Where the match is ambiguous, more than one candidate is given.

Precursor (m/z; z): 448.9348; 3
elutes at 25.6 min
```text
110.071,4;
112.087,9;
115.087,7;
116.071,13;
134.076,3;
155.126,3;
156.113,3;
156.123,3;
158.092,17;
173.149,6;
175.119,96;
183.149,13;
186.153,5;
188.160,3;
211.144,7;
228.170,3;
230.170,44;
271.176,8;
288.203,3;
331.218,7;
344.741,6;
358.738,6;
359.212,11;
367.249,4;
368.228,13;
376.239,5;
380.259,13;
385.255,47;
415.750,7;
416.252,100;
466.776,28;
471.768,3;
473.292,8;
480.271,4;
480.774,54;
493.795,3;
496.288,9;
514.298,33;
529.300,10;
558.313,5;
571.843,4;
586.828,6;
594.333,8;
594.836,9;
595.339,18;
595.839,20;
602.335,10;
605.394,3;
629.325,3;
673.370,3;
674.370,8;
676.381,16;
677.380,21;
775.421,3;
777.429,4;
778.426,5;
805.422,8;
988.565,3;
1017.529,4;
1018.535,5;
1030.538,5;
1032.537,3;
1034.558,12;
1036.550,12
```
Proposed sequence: [TMT6plex]-EK[TMT6plex]DEPLR (99%)
PTMs: a TMT 6/10/11-plex tag on the N-terminus and a TMT 6/10/11-plex tag on K2 | Formula: C53[13C]8H103N13[15N]2O18 | Calculated monoisotopic mass: 1343.7815 Da | Intensity explained: 63% | Bond coverage: 6 of 6
Ions assigned: b3++ at 416.252 | y1 at 175.119 | b4++ at 480.774 | y3 at 385.255 | tag ion at 230.170 | y4 at 514.298 | y1-NH3 at 158.092 | int. PL-CO at 183.149 | y3-NH3 at 368.228 | b1 at 359.212 | b5++ at 529.300 | int. K[TMT6plex]DE at 602.335 | y4-H2O at 496.288 | immonium R-NH3 at 112.087 | y2-NH3 at 271.176 | int. K[TMT6plex]D at 473.292 | a1 at 331.218 | int. PL at 211.144 | b2++ at 358.738 | y2 at 288.203 | y6++ at 493.795 | b4-H2O++ at 471.768 | y5 at 629.325

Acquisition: Taxonomy: Lathyrus oleraceus subsp. oleraceus. Sample details: material: seed protein isolate. Digestion was done with trypsin. The spectra come from Q Exactive, and fragmentation was by HCD.